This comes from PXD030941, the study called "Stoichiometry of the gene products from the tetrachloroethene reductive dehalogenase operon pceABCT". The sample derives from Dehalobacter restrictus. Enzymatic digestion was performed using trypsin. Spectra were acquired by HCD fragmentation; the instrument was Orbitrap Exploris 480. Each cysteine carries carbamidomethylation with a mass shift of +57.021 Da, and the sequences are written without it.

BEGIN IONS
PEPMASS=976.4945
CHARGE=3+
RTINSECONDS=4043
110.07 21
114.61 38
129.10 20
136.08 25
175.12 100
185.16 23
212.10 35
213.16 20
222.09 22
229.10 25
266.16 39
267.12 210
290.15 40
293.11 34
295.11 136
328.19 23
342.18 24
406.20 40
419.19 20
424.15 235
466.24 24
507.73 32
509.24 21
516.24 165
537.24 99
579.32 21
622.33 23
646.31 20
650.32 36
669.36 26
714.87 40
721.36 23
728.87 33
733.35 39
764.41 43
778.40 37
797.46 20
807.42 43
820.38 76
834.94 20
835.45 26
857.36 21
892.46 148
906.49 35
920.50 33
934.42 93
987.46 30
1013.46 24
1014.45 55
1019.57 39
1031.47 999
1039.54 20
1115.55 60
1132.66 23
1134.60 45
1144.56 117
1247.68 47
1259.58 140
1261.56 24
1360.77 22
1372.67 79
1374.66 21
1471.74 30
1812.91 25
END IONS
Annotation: 175.12 = y1, 290.15 = y2, 419.19 = y3, 646.31 = y5, 733.35 = y6, 820.38 = y7, 934.42 = y8, 1031.47 = y9, 516.24 = y9²⁺, 1144.56 = y10, 1259.58 = y11, 1372.67 = y12, 1471.74 = y13, 1812.91 = y16, 1039.54 = y18²⁺, 835.45 = y22³⁺, 295.11 = b2, 424.15 = b3, 537.24 = b4, 650.32 = b5, 721.36 = b6, 987.46 = b8, 1115.55 = b9, 728.87 = b12²⁺, 778.40 = b13²⁺, 834.94 = b14²⁺, 892.46 = b15²⁺, 1013.46 = y9-H2O, 1014.45 = y9-NH3, 507.73 = y9-NH3²⁺, 267.12 = a2, 509.24 = a4, 622.33 = a5, 185.16 = internal IV-CO, 212.10 = internal PN, 213.16 = internal IV, 229.10 = internal PM, 266.16 = internal HK, 293.11 = internal YE, 328.19 = internal VLD, 342.18 = internal PMI, 406.20 = internal YEL, 466.24 = internal AEHK, 669.36 = internal PMIVLD, 110.07 = immonium H, 136.08 = immonium Y
Potential peptides:
1. MYELLAEHKPMIVLDIPNSSNLEDR, probability 99%
Elemental formula: C128H207N33O41S2 | Calculated mass: 2926.4569 Da | Error: +1.6 ppm | Share of listed intensity explained: 86% | Cleavages seen: 20 of 24 | Source protein: 2-hydroxyacyl-CoA dehydratase (GQ588_12615, A0A857DJ96) | Species: Dehalobacter restrictus | Observed mass: 2926.462 Da | Order not fixed by the main ion series: M1-Y2, P10-I12, N21-L22